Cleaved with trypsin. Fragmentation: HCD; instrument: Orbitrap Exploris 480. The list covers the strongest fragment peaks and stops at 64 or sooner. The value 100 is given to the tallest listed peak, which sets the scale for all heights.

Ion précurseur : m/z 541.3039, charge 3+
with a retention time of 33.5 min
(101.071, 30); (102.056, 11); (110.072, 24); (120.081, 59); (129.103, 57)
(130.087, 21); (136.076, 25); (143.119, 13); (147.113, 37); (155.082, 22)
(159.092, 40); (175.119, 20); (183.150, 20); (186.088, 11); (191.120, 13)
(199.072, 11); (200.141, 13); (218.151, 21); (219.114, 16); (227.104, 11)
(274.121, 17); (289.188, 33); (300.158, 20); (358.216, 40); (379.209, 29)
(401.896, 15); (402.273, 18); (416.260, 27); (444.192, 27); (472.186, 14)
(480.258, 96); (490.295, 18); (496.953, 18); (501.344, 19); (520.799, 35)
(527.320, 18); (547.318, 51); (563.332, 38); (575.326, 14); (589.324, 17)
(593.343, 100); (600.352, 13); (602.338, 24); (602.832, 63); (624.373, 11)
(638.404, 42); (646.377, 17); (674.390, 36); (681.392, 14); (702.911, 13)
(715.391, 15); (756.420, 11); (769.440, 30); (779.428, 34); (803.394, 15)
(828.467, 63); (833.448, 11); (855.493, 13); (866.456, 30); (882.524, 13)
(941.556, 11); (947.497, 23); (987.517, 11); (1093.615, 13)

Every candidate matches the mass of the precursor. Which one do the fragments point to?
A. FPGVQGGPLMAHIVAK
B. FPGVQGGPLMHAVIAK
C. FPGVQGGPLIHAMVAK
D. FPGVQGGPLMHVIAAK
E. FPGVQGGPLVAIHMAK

Answer: D
b and y ions matched in the spectrum: 8 for A, 9 for B, 7 for C, 11 for D and 7 for E.

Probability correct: 0.99
Fragment annotation:
101.071	immonium Q
110.072	immonium H
120.081	immonium F
129.103	y1-H2O+
130.087	y1-NH3+
147.113	y1+
200.141	y2-H2O+
218.151	y2+
289.188	y3+
402.273	y4+
490.295	y9++
501.344	y5+
547.318	y11++
602.832	y12-NH3++
638.404	y6+
769.440	y7+
882.524	y8+
1093.615	y11+